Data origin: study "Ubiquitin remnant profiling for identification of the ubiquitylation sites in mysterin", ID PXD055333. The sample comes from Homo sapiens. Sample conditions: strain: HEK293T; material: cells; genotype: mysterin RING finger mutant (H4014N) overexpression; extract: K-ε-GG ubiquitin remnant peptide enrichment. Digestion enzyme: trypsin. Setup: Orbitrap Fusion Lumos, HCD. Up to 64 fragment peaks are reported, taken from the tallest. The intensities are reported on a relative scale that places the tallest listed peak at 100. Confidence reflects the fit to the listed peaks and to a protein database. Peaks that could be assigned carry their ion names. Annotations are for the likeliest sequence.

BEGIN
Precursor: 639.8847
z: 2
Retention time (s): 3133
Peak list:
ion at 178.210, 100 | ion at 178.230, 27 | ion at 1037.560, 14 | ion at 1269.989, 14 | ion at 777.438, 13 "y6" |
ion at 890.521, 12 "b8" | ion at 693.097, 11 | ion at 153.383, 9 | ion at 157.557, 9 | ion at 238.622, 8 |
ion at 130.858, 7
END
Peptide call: KLFIGMISK[+114.0429]K, possible, 50%; or KLFIGMISKK[+114.0429], unlikely, 5%